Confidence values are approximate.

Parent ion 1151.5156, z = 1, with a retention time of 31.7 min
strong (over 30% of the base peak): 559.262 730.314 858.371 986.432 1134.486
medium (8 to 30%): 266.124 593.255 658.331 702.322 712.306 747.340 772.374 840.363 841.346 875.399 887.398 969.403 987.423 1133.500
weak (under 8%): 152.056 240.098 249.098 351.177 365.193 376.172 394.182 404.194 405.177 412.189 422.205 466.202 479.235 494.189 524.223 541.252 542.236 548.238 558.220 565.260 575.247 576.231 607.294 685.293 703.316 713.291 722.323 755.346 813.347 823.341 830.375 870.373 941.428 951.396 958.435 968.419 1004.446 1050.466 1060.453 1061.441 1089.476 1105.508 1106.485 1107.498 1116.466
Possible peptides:
- TYDNVHQQF	0.99
Modified residues: none; Elemental formula: C51H70N14O17; Error: +3.5 ppm; Backbone bonds with an ion: 8 of 8; Protein's organism: Homo sapiens
Annotated peaks: 266.124 int. HQ, 351.177 int. NVH, 365.193 int. VHQ, 394.182 int. HQQ, 404.194 y3-H2O, 422.205 y3, 466.202 int. DNVH, 479.235 int. NVHQ, 494.189 b4, 541.252 y4-H2O, 542.236 y4-NH3, 559.262 y4, 565.260 a5, 575.247 b5-H2O, 576.231 b5-NH3, 593.255 b5, 658.331 y5, 702.322 a6, 712.306 b6-H2O, 713.291 b6-NH3, 730.314 b6, 755.346 y6-NH3, 772.374 y6, 830.375 a7, 840.363 b7-H2O, 841.346 b7-NH3, 858.371 b7, 870.373 y7-NH3, 887.398 y7, 958.435 a8, 968.419 b8-H2O, 969.403 b8-NH3, 986.432 b8, 1050.466 y8, 1133.500 p-H2O, 1134.486 p-NH3

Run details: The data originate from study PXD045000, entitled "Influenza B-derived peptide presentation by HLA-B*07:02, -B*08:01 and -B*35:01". The sample was obtained from Homo sapiens. Recorded for this sample: strain: C1R.B*35:01; material: B-lymphoblastoid cells; genotype: transfected with HLA-B*35:01; treatment: uninfected; extract: HLA class I peptides immunopurified with W6/32 antibody; fraction: pool 1. No digest: the peptides were measured without adding a protease. Instrument used: Q Exactive.